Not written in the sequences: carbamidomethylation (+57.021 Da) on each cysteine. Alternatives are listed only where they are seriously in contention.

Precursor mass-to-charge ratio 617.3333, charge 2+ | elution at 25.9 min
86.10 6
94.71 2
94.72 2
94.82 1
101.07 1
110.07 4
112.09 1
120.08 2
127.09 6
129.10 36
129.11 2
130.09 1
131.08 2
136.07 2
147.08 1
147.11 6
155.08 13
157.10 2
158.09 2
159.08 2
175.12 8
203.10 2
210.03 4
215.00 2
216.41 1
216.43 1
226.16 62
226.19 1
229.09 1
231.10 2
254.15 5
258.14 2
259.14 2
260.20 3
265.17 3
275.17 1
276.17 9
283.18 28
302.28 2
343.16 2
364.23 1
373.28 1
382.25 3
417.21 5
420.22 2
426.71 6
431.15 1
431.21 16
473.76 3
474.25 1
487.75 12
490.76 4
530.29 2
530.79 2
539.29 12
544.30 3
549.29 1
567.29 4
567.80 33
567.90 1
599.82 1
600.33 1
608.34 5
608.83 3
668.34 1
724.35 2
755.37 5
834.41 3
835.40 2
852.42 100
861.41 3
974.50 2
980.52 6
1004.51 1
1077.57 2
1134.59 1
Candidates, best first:
#1 VGPKPSTFSGTR [almost certain]
Chemical formula: C54H88N16O17
Calculated mass: 1232.6513 Da
Precursor mass error: +0.6 ppm
Cleavages seen: 10 of 11
Protein match: peptidylprolyl isomerase (Esi_0176_0065, D8LGT5)
Taxon: Ectocarpus siliculosus
Order taken from the database: S9-G10
Fragment matches:
  112.09 imm R-NH3
  120.08 imm F
  127.09 int. GP-CO
  129.10 a2
  129.11 imm R
  131.08 int. GT-CO
  155.08 int. GP
  157.10 b2
  158.09 y1-NH3
  159.08 int. GT
  175.12 y1
  226.16 a3
  254.15 b3
  259.14 y2-NH3
  276.17 y2
  283.18 int. GPK
  364.23 b4-H2O
  382.25 b4
  420.22 y4
  426.71 y8++
  490.76 y9++
  539.29 y10++
  567.29 y5
  567.80 y11++
  608.83 parent-NH3++
  668.34 y6
  755.37 y7
  834.41 y8-H2O
  835.40 y8-NH3
  852.42 y8
  980.52 y9
  1077.57 y10
  1134.59 y11

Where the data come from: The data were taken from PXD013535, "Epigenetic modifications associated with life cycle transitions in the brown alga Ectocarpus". Material from Ectocarpus siliculosus was analysed. enzyme=trypsin. Acquisition: HCD on Q Exactive HF-X.